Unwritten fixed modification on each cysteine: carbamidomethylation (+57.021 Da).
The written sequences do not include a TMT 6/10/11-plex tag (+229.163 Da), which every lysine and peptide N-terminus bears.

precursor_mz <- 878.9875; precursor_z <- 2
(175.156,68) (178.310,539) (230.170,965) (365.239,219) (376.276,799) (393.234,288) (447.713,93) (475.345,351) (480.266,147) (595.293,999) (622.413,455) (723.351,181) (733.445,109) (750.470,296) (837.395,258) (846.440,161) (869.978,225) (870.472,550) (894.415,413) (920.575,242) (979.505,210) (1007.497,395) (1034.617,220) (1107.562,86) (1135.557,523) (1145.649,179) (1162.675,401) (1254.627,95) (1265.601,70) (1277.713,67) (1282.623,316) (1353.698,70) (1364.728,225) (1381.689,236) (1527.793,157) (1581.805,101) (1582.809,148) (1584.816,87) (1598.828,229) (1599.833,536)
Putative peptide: YSDQNGLQFVK
Confidence: confident
Calculated mass: 1755.9561 Da
Mass error: +2.5 ppm
Bond coverage: 10 of 10
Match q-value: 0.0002
Measured neutral mass: 1755.960 Da
Residues whose order the peaks leave open: none
Fragment annotation: 230.170 whole tag, 365.239 a1, 376.276 y1, 393.234 b1, 475.345 y2, 480.266 b2, 595.293 b3, 622.413 y3, 723.351 b4, 733.445 y4-NH3, 750.470 y4, 837.395 b5, 869.978 prec-H2O++, 870.472 prec-NH3++, 894.415 b6, 920.575 y6, 979.505 a7, 1007.497 b7, 1034.617 y7, 1107.562 a8, 1135.557 b8, 1145.649 y8-NH3, 1162.675 y8, 1254.627 a9, 1265.601 b9-NH3, 1277.713 y9, 1282.623 b9, 1353.698 a10, 1364.728 y10, 1381.689 b10

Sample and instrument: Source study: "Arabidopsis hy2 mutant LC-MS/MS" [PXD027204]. Derived from Arabidopsis thaliana. The sample: strain: Col-4; material: seedlings; genotype: wild type; medium: half-strength Murashige and Skoog, 1% sucrose, agar; fraction: 5. Proteins were subjected to digestion with trypsin. Run on Orbitrap Fusion Lumos, fragmented with HCD.